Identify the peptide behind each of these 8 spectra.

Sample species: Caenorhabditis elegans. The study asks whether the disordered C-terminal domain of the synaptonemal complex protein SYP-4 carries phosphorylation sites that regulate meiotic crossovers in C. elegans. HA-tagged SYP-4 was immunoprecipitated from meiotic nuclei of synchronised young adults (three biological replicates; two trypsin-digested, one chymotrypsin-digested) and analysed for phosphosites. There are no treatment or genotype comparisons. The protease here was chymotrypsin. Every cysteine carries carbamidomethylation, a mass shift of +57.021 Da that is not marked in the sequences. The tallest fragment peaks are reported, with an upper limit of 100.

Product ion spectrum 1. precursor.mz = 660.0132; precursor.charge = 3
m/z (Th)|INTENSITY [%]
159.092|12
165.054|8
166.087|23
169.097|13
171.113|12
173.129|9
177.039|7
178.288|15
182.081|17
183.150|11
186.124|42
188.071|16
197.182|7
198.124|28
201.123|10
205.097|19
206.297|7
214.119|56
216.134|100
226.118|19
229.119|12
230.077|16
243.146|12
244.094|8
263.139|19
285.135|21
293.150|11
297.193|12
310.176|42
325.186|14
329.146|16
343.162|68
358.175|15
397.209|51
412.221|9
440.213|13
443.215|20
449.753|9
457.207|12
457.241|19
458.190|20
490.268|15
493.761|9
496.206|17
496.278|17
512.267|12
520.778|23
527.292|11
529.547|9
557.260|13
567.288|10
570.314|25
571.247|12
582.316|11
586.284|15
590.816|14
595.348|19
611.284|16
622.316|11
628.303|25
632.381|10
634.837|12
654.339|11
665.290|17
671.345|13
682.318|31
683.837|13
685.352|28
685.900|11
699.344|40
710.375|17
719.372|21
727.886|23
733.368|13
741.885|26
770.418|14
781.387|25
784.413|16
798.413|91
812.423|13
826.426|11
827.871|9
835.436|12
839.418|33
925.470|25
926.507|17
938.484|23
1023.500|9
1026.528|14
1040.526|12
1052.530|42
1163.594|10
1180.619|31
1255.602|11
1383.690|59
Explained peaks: y1 +Y = 182.08; y2 +K = 310.18; y3 +S = 397.21; y4 +V = 496.28; y5 +V = 595.35; y6 +D = 710.38; y7 +E = 839.42; y8 +V = 938.48; y9 +N = 1052.53; y10 +K = 1180.62; y10 2+ = 590.82; y17 2+ = 925.47; b2 +KN = 243.15; b3 +D = 358.18; b4 +V = 457.24; b6 +GN = 628.30; b7 +A = 699.34; b8 +V = 798.41; b9 +K = 926.51; b10 2+ +N = 520.78; b11 2+ +V = 570.31; b12 2+ +E = 634.84; b13 +D = 1383.69; b14 2+ +V = 741.89; y2-NH3 = 293.15; y10-NH3 = 1163.59; b2-NH3 = 226.12; b4-NH3 = 440.21; b6-NH3 = 611.28; b7-NH3 = 682.32; b8-NH3 = 781.39; b10-NH3 2+ = 512.27; b13-NH3 2+ = 683.84; b14-NH3 2+ = 733.37; b16-NH3 2+ = 826.43; a7 = 671.35; a8 = 770.42; precursor-NH3 3+ = 654.34; internal AV = 171.11; internal NV-CO = 186.12; internal SK-H2O = 198.12; internal VE-CO = 201.12; internal NV = 214.12; internal SK = 216.13; internal VE = 229.12; internal ND = 230.08; internal NDV = 329.15; internal NVE = 343.16; internal VEDV = 443.22; internal NVED = 458.19
Possible sequences:
  KNDVGNAVKNVEDVVSKY [secure]
PTMs: none
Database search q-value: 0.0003
Source protein: Nuclear anchorage protein 1 (anc-1, Q9N4M4)
Precursor neutral mass: 1977.018 Da

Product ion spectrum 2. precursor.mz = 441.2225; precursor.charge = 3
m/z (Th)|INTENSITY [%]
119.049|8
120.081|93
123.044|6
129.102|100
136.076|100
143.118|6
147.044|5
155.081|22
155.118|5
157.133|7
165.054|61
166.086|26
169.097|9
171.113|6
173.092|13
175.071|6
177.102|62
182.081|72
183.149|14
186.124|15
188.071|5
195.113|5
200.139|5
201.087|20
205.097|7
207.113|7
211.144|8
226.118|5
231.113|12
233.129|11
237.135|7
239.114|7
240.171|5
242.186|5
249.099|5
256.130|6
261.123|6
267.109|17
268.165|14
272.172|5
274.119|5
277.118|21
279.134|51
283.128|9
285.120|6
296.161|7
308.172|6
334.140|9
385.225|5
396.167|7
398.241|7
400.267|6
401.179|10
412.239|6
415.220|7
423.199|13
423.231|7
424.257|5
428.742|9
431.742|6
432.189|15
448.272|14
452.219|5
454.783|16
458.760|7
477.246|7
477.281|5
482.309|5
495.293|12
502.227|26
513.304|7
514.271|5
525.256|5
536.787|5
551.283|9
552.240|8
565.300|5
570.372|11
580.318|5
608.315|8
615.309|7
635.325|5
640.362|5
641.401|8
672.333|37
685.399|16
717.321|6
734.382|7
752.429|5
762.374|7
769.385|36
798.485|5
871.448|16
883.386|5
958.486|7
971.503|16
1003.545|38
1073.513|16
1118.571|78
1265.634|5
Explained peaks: y1 +F = 166.09; y3 +HE = 432.19; y6 +DGI = 717.32; y9 2+ +FGK = 525.26; b2 +KG = 186.12; b5 +SFG = 477.25; b10 2+ = 514.27; y2-H2O = 277.12; b2-NH3 = 169.10; b3-NH3 = 256.13; Imm-F = 120.08
Possible sequences:
  KGSFGKDGIHEF [probable]
PTMs: none
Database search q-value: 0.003
Source protein: Protein disulfide-isomerase A6 homolog (pdi-6, Q11067)
Precursor neutral mass: 1320.646 Da

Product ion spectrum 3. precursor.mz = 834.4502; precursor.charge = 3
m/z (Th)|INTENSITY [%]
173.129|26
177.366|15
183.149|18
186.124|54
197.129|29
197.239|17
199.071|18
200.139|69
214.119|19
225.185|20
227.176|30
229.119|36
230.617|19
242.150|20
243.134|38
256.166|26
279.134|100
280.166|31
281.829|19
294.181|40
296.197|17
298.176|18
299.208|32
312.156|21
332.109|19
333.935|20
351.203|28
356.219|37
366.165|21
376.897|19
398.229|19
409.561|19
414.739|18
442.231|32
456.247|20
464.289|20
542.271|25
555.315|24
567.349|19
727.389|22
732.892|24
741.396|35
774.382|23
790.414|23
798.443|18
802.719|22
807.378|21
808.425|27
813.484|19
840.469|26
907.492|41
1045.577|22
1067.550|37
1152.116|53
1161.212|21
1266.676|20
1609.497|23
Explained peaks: y2 +KF = 294.18; y3 +G = 351.20; y4 +L = 464.29; y7 +EQS = 808.43; y8 +V = 907.49; b2 +AK = 200.14; b3 +V = 299.21; b7 = 741.40; b8 +V = 840.47; b12 = 1266.68; y7-H2O = 790.41; b20-NH3 2+ = 1067.55
Possible sequences:
  AKVDGNRVPITDNTIVEQSLGKF [probable]
PTMs: none
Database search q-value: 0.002
Source protein: Large ribosomal subunit protein uL30 (rpl-7, O01802)
Precursor neutral mass: 2500.329 Da

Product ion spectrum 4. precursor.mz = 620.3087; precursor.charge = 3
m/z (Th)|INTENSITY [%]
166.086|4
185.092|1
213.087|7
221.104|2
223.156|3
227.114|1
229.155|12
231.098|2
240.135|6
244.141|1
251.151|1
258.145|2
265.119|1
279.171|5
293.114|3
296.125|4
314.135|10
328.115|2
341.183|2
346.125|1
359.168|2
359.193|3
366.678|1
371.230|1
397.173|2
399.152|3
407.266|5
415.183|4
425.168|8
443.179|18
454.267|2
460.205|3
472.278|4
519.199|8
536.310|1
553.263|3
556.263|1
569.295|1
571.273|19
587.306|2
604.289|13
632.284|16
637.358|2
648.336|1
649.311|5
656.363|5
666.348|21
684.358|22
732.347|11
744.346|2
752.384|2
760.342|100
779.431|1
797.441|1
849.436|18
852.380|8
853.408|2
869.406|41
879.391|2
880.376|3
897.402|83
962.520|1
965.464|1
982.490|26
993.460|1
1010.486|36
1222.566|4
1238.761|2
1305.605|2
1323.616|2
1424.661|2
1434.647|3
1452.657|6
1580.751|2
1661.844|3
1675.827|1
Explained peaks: y1 +F = 166.09; y2 +L = 279.17; y3 +K = 407.27; y4 +E = 536.31; y5 +T = 637.36; y6 +D = 752.38; y7 +P = 849.44; y8 +I = 962.52; b2 +SR = 244.14; b3 +D = 359.17; b4 +C = 519.20; b5 +I = 632.28; b6 +Q = 760.34; b7 +H = 897.40; b8 +I = 1010.49; b10 +PD = 1222.57; b11 +T = 1323.62; b12 +E = 1452.66; b13 +K = 1580.75; b2-NH3 = 227.11; b7-H2O = 879.39; b7-NH3 = 880.38; b8-NH3 = 993.46; b11-H2O = 1305.61; b12-H2O = 1434.65; b14-H2O = 1675.83; a5 = 604.29; a6 = 732.35; a7 = 869.41; a8 = 982.49; a12 = 1424.66; internal PD-CO = 185.09; internal PD = 213.09; internal HI-CO = 223.16; internal TE = 231.10; internal EK-H2O = 240.14; internal HI = 251.15; internal EK = 258.15; internal PDT-H2O = 296.13; internal PDT = 314.14; internal DTE-H2O = 328.12; internal TEK-H2O = 341.18; internal DTE = 346.13; internal TEK = 359.19; internal EKL = 371.23; internal PDTE = 443.18; internal TEKL = 472.28; internal PDTEK = 571.27; internal PDTEKL = 684.36
Possible sequences:
  SRDCIQHIPDTEKLF [secure]
PTMs: only the fixed ones
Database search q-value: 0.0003
Source protein: Phosphoethanolamine N-methyltransferase 2 (pmt-2, Q22993)
Precursor neutral mass: 1857.904 Da

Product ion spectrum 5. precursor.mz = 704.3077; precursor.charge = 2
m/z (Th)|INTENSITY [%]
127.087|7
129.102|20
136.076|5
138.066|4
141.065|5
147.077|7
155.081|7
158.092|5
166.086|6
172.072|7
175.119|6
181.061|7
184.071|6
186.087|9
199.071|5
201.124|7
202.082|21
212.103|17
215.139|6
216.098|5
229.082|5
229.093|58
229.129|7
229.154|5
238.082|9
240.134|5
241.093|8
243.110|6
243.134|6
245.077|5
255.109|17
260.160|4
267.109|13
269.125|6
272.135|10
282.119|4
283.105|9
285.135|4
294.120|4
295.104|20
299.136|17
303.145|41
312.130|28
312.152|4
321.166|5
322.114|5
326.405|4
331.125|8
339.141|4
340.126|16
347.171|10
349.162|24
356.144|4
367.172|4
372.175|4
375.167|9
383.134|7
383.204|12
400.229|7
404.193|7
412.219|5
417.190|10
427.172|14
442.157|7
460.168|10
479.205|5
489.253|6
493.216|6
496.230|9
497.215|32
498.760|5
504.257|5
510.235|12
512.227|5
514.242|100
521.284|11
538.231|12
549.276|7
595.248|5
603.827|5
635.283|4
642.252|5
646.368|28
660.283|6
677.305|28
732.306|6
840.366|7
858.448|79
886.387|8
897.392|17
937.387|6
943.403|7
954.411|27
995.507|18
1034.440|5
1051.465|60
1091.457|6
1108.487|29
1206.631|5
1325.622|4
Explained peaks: y1 +F = 166.09; y2 +H = 303.15; y3 +N = 417.19; y4 +P = 514.24; y5 +Y = 677.31; y6 +Y = 840.37; y7 +G = 897.39; y8 +G = 954.41; y9 +P = 1051.47; y10 +G = 1108.49; b3 +GGN = 229.09; y2-H2O = 285.14; y4-H2O = 496.23; y4-NH3 = 497.22; y5-NH3 = 660.28; y8-NH3 = 937.39; y9-NH3 = 1034.44; y10-NH3 = 1091.46; b4-H2O = 282.12; b4-NH3 = 283.11; b5-H2O = 339.14; b5-NH3 = 340.13; b7-H2O = 493.22; internal GPG = 212.10; internal GNA = 243.11; internal GPGG = 269.13; internal PNH = 349.16; internal YPN = 375.17; internal YPNH = 512.23; internal YYPN = 538.23; internal PGGYYP = 635.28; Imm-Y = 136.08
Possible sequences:
  GGNAGPGGYYPNHF [secure]
PTMs: none
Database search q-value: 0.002
Source protein: RRM domain-containing protein (hrpr-1, Q9NLD1)
Precursor neutral mass: 1406.601 Da

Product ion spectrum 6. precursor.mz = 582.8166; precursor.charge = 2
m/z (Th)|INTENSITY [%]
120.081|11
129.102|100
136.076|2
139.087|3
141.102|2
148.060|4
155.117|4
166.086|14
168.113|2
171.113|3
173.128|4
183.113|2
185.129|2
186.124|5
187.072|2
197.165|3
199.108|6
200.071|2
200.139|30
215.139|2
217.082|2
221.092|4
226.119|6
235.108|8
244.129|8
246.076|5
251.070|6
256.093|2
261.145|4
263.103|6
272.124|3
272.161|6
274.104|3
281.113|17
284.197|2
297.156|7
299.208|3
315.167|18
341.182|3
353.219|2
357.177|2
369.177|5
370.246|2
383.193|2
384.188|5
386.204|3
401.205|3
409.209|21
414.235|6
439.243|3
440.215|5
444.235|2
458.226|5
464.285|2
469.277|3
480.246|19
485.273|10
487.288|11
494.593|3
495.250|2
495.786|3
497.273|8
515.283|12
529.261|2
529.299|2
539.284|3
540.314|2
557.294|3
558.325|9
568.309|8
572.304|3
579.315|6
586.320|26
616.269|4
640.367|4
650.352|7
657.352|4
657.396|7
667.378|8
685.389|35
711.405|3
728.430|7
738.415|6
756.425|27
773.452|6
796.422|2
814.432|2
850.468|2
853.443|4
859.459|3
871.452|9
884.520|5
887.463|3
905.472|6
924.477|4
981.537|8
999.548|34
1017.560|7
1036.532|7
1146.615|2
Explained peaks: y1 +F = 166.09; y2 +D = 281.11; y3 +K = 409.21; y4 +A = 480.25; y5 +V = 579.32; y6 +A = 650.35; y8 +SI = 850.47; y10 +GE = 1036.53; b2 +KG = 186.12; b3 +E = 315.17; b5 +SI = 515.28; b6 +A = 586.32; b7 +V = 685.39; b8 +A = 756.43; b9 +K = 884.52; b10 +D = 999.55; y2-H2O = 263.10; b2-H2O = 168.11; b3-H2O = 297.16; b4-H2O = 384.19; b5-H2O = 497.27; b6-H2O = 568.31; b7-H2O = 667.38; b8-H2O = 738.42; b10-H2O = 981.54; a5 = 487.29; a6 = 558.33; a7 = 657.40; a8 = 728.43; internal AV = 171.11; internal IA = 185.13; internal GE = 187.07; internal AK = 200.14; internal ES = 217.08; internal KD = 244.13; internal GES-H2O = 256.09; internal SIA = 272.16; internal GES = 274.10; internal IAV = 284.20; internal VAK = 299.21; internal AVAK = 370.25; internal ESIA = 401.21; internal VAKD = 414.24; Imm-F = 120.08
Possible sequences:
  KGESIAVAKDF [secure]
PTMs: none
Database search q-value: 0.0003
Source protein: L-serine deaminase (srdh-1, Q21080)
Precursor neutral mass: 1163.619 Da

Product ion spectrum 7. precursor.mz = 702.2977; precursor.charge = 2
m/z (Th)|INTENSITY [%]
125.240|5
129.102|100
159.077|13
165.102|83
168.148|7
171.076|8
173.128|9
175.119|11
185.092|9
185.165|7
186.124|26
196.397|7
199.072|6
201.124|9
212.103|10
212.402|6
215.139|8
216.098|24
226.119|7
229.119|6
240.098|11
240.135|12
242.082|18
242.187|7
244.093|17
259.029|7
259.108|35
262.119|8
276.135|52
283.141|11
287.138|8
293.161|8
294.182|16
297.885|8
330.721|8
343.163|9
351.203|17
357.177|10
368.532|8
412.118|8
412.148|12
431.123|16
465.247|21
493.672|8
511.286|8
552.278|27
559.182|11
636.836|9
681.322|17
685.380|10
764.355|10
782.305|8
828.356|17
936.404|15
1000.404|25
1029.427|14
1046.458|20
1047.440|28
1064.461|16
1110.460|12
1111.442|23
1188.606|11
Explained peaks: y2 +KF = 294.18; y3 +G = 351.20; y4 +N = 465.25; y5 +S = 552.28; y6 +E = 681.32; y7 +M[+15.9949] = 828.36; y9 +GD = 1000.40; b2 +FQ = 276.14; y7-CH4SO = 764.36; y9-CH4SO = 936.40; y10-CH4SO = 1064.46; y10-H2O = 1110.46; y10-NH3 = 1111.44; b2-NH3 = 259.11
Possible sequences:
  FQQGDM[+15.9949]ESNGKF [secure]
PTMs: oxidation on M6
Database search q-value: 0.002
Source protein: Glucose-6-phosphate isomerase (gpi-1, Q7K707)
Precursor neutral mass: 1402.581 Da

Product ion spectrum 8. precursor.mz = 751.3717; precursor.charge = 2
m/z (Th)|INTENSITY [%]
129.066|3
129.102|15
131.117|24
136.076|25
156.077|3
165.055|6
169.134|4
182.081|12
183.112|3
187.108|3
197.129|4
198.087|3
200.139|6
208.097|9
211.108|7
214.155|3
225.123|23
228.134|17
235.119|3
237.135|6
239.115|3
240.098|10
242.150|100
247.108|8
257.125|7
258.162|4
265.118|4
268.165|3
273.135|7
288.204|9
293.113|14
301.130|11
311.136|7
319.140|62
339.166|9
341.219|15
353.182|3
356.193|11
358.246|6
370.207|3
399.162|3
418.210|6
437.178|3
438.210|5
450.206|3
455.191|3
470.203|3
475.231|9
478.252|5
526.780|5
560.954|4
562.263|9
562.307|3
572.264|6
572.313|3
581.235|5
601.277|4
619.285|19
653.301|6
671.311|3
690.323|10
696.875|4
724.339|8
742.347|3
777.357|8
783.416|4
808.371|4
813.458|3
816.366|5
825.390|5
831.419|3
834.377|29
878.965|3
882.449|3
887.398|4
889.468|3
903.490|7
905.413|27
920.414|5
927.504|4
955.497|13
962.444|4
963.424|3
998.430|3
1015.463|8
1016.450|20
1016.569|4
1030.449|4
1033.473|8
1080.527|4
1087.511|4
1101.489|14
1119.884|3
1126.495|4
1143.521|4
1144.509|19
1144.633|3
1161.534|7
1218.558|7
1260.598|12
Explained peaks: y1 +Y = 182.08; y2 +H = 319.14; y3 +V = 418.21; y4 +G = 475.23; y5 +S = 562.26; y6 +G = 619.29; y7 +A = 690.32; y8 +S = 777.36; y9 +G = 834.38; y10 +A = 905.41; y11 +Q = 1033.47; y12 +Q = 1161.53; y13 +V = 1260.60; b2 +LQ = 242.15; b3 +V = 341.22; y2-H2O = 301.13; y6-H2O = 601.28; y9-H2O = 816.37; y10-H2O = 887.40; y11-H2O = 1015.46; y11-NH3 = 1016.45; y12-H2O = 1143.52; y12-NH3 = 1144.51; y12-H2O 2+ = 572.26; b2-NH3 = 225.12; a2 = 214.16; internal AG = 129.07; internal QV-CO = 200.14; internal QV = 228.13; internal VH = 237.14; internal QQ = 257.13; internal QVQ = 356.19; Imm-Y = 136.08
Possible sequences:
  LQVQQAGSAGSGVHY [secure]
PTMs: none
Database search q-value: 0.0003
Source protein: Protein dif-1 (dif-1, Q27257)
Precursor neutral mass: 1500.729 Da